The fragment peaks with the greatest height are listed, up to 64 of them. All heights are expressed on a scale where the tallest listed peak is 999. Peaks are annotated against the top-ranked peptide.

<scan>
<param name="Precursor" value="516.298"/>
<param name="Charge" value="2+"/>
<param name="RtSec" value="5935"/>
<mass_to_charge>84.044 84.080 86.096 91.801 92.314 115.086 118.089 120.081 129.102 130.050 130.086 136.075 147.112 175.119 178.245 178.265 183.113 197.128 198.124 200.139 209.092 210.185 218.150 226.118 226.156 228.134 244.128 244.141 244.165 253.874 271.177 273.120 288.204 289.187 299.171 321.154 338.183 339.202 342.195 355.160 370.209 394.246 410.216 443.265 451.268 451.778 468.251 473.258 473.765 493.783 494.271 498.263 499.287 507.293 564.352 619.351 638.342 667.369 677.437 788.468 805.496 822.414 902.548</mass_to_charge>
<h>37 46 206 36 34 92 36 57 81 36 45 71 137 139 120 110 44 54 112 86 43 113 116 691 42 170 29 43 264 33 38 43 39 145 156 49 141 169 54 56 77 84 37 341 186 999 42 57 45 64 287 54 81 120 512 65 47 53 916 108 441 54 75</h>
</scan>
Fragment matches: 175.119 (y1) | 338.183 (y2) | 451.268 (y3) | 564.352 (y4) | 677.437 (y5) | 805.496 (y6) | 902.548 (y7) | 451.778 (y7++) | 130.050 (b1) | 355.160 (b3) | 468.251 (b4) | 321.154 (y2-NH3) | 788.468 (y6-NH3) | 443.265 (y7-NH3++) | 209.092 (b2-H2O) | 507.293 (precursor-H2O++) | 198.124 (PQ-CO internal) | 226.118 (PQ internal) | 339.202 (PQL internal) | 84.044 (imm(Q-NH3)) | 86.096 (imm(L/I)) | 136.075 (imm(Y))
Possible peptides:
* (ac)-SPQLLIYR 0.75
* (ac)-SPQILIYR 0.15
These differ only by I and L, which have the same mass.
Measured neutral mass: 1030.581 Da

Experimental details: Sample conditions: organism: Saccharomyces cerevisiae. Proteins were digested with trypsin. Precursor fragmentation: HCD.